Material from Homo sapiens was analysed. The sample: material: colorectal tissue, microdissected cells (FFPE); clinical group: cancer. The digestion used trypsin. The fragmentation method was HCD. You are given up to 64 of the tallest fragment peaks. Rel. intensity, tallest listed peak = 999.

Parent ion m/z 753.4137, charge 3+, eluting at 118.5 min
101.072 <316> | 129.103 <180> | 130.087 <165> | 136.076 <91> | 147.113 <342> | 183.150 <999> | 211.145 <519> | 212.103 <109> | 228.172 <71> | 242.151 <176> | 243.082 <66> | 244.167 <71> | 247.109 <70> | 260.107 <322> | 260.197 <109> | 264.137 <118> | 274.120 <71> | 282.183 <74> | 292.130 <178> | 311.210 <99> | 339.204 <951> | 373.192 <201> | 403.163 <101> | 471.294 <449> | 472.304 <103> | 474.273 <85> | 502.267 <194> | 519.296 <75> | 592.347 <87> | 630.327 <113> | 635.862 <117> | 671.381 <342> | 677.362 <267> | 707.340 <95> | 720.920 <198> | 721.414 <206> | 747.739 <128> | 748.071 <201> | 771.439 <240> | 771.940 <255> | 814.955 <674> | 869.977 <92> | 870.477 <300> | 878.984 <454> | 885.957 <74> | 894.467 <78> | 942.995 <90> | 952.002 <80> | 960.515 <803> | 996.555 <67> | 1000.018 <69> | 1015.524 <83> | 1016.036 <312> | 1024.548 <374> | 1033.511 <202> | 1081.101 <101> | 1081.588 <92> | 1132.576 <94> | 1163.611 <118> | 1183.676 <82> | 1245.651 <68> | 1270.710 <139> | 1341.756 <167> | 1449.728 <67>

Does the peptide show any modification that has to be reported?
No, none.

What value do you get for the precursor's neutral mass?
Using (m/z − 1.00728) × 3, the mass is 2257.219 Da.

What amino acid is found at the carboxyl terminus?
Lysine, i.e. K.

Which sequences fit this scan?
- PLQYQSTVASGTVARVEPNIK (99%)

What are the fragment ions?
101.072 [immonium Q]; 129.103 [y1-H2O]; 130.087 [y1-NH3]; 136.076 [immonium Y]; 147.113 [y1]; 183.150 [a2]; 211.145 [b2]; 212.103 [internal PN]; 242.151 [internal LQ]; 260.197 [y2]; 264.137 [internal QY-CO]; 292.130 [internal QY]; 311.210 [a3]; 339.204 [b3]; 471.294 [y4]; 474.273 [a4]; 502.267 [b4]; 592.347 [y11++]; 630.327 [b5]; 635.862 [y12++]; 671.381 [y13++]; 720.920 [y14++]; 747.739 [p-NH3+++]; 748.071 [p-NH3+++ M+1]; 771.439 [y15++]; 771.940 [y15++ M+1]; 814.955 [y16++]; 869.977 [y17-H2O++]; 870.477 [y17-NH3++]; 878.984 [y17++]; 885.957 [b17-NH3++]; 894.467 [b17++]; 942.995 [b18++]; 952.002 [y18-NH3++]; 960.515 [y18++]; 1000.018 [b19++]; 1016.036 [y19-NH3++]; 1024.548 [y19++]; 1081.101 [y20++]; 1132.576 [b11]; 1183.676 [y11]; 1270.710 [y12]; 1341.756 [y13]